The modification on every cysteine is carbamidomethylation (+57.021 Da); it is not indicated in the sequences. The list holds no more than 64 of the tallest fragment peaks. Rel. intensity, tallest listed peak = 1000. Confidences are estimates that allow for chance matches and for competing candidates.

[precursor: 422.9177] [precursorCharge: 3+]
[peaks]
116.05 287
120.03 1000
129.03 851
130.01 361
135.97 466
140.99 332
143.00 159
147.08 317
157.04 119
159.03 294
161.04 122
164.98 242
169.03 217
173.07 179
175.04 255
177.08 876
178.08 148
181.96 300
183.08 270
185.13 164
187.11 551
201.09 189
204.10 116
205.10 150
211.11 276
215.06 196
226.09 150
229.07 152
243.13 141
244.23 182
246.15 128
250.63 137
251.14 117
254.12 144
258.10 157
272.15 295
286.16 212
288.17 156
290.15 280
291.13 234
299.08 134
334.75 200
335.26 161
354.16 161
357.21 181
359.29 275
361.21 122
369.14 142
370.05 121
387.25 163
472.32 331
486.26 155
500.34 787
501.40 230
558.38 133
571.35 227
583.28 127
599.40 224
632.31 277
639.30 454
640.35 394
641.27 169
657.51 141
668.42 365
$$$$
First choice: VSNKGLPAPIE(me)K
How sure: probable
Modifications: methylation on E11
Formula: C57H99N15O17
Monoisotopic mass: 1265.7343 Da
Bond coverage: 7 of 11
Precursor neutral mass: 1265.731 Da
Stretches of unproven order: V1-S2, N3-G5, P9-I10
Ion assignments: y1-H2O at 129.03, y4 at 500.34, b2 at 187.11, y6 at 668.42, y1 at 147.08, y2-H2O at 272.15, y2 at 290.15, y4 M+1 at 501.40, y5 at 571.35, b6 at 599.40, y6++ at 334.75, b5 at 486.26

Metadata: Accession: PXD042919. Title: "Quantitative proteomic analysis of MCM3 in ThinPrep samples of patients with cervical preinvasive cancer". The sample is from Homo sapiens. Experimental condition: material: cervical cytology cells (ThinPrep liquid-based sample); method: Orbitrap Fusion, DDA. Enzyme used for proteolysis: trypsin. Fragment masses are of low resolution, good to about 0.5 m/z.